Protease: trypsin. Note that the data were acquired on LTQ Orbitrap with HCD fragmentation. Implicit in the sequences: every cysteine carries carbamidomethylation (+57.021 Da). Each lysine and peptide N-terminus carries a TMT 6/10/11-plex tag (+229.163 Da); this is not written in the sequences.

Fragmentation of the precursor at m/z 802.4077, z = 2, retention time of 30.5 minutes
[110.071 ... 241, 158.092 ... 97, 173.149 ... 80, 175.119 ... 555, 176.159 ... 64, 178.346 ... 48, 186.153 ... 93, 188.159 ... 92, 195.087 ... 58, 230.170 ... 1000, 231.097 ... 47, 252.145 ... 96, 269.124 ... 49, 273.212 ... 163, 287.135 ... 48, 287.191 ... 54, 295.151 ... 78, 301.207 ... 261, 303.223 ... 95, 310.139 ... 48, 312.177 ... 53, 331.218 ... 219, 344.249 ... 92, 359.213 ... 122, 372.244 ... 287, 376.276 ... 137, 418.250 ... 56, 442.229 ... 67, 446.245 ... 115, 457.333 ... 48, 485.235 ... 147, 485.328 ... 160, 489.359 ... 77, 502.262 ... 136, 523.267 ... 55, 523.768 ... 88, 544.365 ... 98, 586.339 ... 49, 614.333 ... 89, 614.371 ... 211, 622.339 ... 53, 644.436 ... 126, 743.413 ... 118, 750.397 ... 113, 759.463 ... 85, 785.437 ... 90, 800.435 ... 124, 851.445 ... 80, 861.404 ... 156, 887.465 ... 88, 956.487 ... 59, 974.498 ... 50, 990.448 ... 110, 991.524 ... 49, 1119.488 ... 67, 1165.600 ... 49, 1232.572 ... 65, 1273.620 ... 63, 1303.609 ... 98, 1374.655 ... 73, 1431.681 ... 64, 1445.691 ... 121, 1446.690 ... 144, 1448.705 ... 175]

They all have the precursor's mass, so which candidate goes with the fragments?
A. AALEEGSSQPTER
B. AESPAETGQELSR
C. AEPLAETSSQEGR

The answer is A, AALEEGSSQPTER. Number of matched b and y ions: 15 for A, 4 for B and 3 for C.

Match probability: 99%
Fragment annotation: 158.092 y1-NH3+, 175.119 y1+, 230.170 cleaved tag, 231.097 int. TE, 273.212 a1+, 287.135 y2-NH3+, 301.207 b1+, 344.249 a2+, 372.244 b2+, 457.333 a3+, 485.235 y4-NH3+, 485.328 b3+, 502.262 y4+, 614.371 b4+, 743.413 b5+, 800.435 b6+, 861.404 y8+, 887.465 b7+, 956.487 b8-H2O+, 974.498 b8+, 990.448 y9+, 1119.488 y10+, 1232.572 y11+, 1303.609 y12+